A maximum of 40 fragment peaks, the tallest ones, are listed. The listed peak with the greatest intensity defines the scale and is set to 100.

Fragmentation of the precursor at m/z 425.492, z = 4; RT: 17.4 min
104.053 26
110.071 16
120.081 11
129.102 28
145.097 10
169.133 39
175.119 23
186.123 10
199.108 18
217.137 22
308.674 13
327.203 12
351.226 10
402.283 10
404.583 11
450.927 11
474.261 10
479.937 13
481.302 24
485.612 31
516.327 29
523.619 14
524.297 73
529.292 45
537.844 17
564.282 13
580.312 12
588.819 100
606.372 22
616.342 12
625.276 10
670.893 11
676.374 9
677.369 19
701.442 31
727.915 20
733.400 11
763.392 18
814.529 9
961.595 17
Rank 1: LMNEHIFIGKNKVR
How sure: high
Modifications: none
Elemental formula: C76H127N23O19S
Matched intensity: 48%
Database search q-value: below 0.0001
Taxon: Akkermansia muciniphila
Observed mass: 1697.939 Da
Stretches of unproven order: G9-K10, K12-V13
Matched peaks:
104.053 26 immonium M
110.071 16 immonium H
120.081 11 immonium F
129.102 28 none
145.097 10 none
169.133 39 none
175.119 23 y(1)
186.123 10 internal GK
199.108 18 none
217.137 22 a(2)
308.674 13 none
327.203 12 none
351.226 10 y(6)^2
402.283 10 y(3)
404.583 11 y(10)^3
450.927 11 none
474.261 10 none
479.937 13 none
481.302 24 y(8)^2
485.612 31 y(12)^3
516.327 29 y(4)
523.619 14 none
524.297 73 none
529.292 45 y(13)^3
537.844 17 y(9)^2
564.282 13 none
580.312 12 none
588.819 100 none
606.372 22 y(10)^2
616.342 12 none
625.276 10 b(5)
670.893 11 y(11)^2
676.374 9 none
677.369 19 none
701.442 31 y(6)
727.915 20 y(12)^2
733.400 11 none
763.392 18 none
814.529 9 y(7)
961.595 17 y(8)

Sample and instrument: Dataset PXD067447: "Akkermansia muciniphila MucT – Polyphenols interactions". The sample originates from Akkermansia muciniphila ATCC BAA-835. Cell pellets lysed by sonication in Tris buffer, proteins reduced, alkylated and trypsin digested; peptides analysed by nanoLC-MS/MS on an nLC1000 with an Orbitrap Exploris 480. Conditions of this sample: strain: MucT (ATCC BAA-835); material: cells; medium: basal medium; treatment: vehicle control; time: 21 h. Digestion enzyme: trypsin. MS instrument: Orbitrap Exploris 480 | fragmentation: HCD.